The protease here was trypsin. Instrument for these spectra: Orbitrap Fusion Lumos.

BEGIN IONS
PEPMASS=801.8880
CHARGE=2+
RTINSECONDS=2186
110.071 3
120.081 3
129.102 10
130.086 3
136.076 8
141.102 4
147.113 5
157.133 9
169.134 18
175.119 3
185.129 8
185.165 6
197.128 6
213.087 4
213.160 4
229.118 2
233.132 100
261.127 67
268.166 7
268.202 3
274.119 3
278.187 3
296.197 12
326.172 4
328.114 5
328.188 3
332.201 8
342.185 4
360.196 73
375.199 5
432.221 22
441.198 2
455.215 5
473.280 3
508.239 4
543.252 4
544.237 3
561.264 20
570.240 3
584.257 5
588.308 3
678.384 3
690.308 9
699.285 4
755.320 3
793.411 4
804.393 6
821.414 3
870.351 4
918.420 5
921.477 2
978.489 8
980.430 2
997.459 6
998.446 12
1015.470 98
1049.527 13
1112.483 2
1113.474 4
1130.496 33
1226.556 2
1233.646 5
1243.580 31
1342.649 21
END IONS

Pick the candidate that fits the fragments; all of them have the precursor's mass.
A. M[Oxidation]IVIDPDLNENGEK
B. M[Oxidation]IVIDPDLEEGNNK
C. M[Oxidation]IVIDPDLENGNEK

Chosen: B (M[Oxidation]IVIDPDLEEGNNK). Matches (b and y ions) = 12 for A, 15 for B and 13 for C.

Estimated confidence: 0.99
Peaks accounted for: 129.102 [y1-H2O] | 130.086 [y1-NH3] | 147.113 [y1] | 185.165 [internal IV-CO] | 197.128 [b2-CH4SO] | 213.087 [internal DP] | 213.160 [internal IV] | 229.118 [internal ID] | 233.132 [a2] | 261.127 [b2] | 296.197 [b3-CH4SO] | 326.172 [internal IDP] | 328.114 [internal DPD] | 328.188 [internal VID] | 332.201 [a3] | 342.185 [b3-H2O] | 360.196 [b3] | 375.199 [y3] | 432.221 [y4] | 441.198 [internal IDPD] | 455.215 [internal PDLE] | 473.280 [b4] | 508.239 [y9²⁺] | 543.252 [y5-H2O] | 544.237 [y5-NH3] | 561.264 [y5] | 584.257 [internal PDLEE] | 588.308 [b5] | 690.308 [y6] | 918.420 [y8] | 997.459 [y9-H2O] | 998.446 [y9-NH3] | 1015.470 [y9] | 1112.483 [y10-H2O] | 1113.474 [y10-NH3] | 1130.496 [y10] | 1226.556 [y11-NH3] | 1243.580 [y11] | 1342.649 [y12]